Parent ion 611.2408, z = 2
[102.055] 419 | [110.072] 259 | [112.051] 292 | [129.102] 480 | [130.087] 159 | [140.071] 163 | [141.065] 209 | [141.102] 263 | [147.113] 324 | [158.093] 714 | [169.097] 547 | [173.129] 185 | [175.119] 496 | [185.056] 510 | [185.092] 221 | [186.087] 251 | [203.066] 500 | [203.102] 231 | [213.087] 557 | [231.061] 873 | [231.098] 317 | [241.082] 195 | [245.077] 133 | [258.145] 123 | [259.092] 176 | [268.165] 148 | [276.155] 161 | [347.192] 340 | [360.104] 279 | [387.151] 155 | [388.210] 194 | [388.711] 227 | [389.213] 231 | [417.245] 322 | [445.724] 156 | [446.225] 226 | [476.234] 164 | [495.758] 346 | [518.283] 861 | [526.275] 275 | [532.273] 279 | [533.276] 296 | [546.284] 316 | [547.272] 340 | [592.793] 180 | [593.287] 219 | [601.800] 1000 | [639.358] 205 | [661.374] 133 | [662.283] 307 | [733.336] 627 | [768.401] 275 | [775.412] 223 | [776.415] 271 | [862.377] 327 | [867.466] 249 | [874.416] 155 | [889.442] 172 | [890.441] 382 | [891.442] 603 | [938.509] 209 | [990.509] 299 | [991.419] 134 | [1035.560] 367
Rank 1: DDEEADAEAEK (confidence 99%)
Molecular formula: C47H72N12O26 | Theoretical neutral mass: 1220.4681 Da | Mass error: -0.8 ppm | Intensity explained: 27% | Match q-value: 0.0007 | Taxon: Saccharomyces cerevisiae | Observed mass: 1220.467 Da | Termini: one end was not made by the enzyme | Order not fixed by the main ion series: A5-D6
Fragment assignments: 147.113: y1, 276.155: y2, 347.192: y3, 476.234: y4, 547.272: y5, 733.336: y7, 862.377: y8, 991.419: y9, 231.061: b2, 360.104: b3, 129.102: y1-H2O, 130.087: y1-NH3, 258.145: y2-H2O, 203.066: a2, 387.151: internal-EADA, 102.055: Imm-E

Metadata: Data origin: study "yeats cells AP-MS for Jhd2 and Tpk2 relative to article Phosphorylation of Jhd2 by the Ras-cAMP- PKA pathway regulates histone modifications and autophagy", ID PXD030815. The biological source of the sample is Saccharomyces cerevisiae. Conditions of this sample: material: affinity-purified protein complexes from cell lysate; medium: YPD rich medium; time: grown to OD600 1.0; extract: anti-FLAG or IgG bead affinity purification, on-bead trypsin digest. The protease used was trypsin. Peptides were fragmented with HCD and the spectra were recorded on Q Exactive HF.